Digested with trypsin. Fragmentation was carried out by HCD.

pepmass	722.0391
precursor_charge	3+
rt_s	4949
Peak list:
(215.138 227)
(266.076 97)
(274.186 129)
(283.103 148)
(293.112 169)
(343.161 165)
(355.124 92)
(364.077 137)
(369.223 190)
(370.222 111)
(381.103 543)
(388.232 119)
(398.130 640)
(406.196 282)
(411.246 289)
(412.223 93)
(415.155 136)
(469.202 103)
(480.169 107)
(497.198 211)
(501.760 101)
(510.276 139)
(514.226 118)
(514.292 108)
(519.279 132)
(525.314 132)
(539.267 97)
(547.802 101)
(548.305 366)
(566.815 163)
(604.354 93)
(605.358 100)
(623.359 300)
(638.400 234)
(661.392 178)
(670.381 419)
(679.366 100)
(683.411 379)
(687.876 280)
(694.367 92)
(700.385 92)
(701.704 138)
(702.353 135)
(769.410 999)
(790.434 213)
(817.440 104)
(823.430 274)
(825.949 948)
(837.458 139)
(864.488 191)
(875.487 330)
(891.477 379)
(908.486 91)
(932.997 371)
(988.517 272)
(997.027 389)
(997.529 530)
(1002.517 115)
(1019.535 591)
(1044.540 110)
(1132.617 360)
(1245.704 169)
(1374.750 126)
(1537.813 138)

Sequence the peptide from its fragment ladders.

At charge 3+, a precursor m/z of 722.0391 gives a neutral mass of 2163.095 Da.

The y ladder begins at 19.018 (water plus a proton) and is read from the C-terminus:
y2 274.186: +255.168 = possibly R + V (order not shown)
y3 411.246: +137.060 = H
y4 548.305: +137.059 = H
y5 661.392: +113.087 = L/I
y6 790.434: +129.042 = E
y7 891.477: +101.043 = T
y8 1019.535: +128.058 = Q
y9 1132.617: +113.082 = L/I
y10 1245.704: +113.087 = L/I
y11 1374.750: +129.046 = E
y12 1537.813: +163.063 = Y
Taking the last y ion from MH+ leaves 626.29 = a gap of unknown composition

Series: b; read from: N-terminus; start: a proton (1.007):
b ion 415.155: +414.148 = a gap of unknown composition
b ion 514.226: +99.071 = V

b 514.226 plus y 1537.813 differs from the neutral mass plus two protons by 113.07 = L/I

What the steps support is [414.148 Da]VLYELLQTELHH[255.168 Da]; they leave the rest open. L = Leu or Ile.

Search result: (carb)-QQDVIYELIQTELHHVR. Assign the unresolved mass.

Gap 414.148 -> (carb)-QQD (414.150)
Gap 255.168 -> VR (255.170)
Total: 2163.107 Da calculated, 2163.095 Da from the precursor.

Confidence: firm, 99%
Fragment matches: 274.186 (y2), 283.103 (b2-17), 293.112 (int(YE)), 343.161 (int(QDV)), 398.130 (b3-17), 406.196 (int(IYE)), 411.246 (y3), 415.155 (b3), 497.198 (b4-17), 501.760 (y8-17(2+)), 510.276 (y8(2+)), 514.226 (b4), 519.279 (int(IYEL)), 548.305 (y4), 566.815 (y9(2+)), 623.359 (y10(2+)), 661.392 (y5), 679.366 (y11-17(2+)), 687.876 (y11(2+)), 769.410 (y12(2+)), 790.434 (y6), 817.440 (y13-17(2+)), 825.949 (y13(2+)), 875.487 (y14(2+)), 891.477 (y7), 932.997 (y15(2+)), 988.517 (y16-17(2+)), 997.027 (y16(2+)), 997.529 (y16(2+) 13C), 1002.517 (y8-17), 1019.535 (y8), 1132.617 (y9), 1245.704 (y10), 1374.750 (y11), 1537.813 (y12)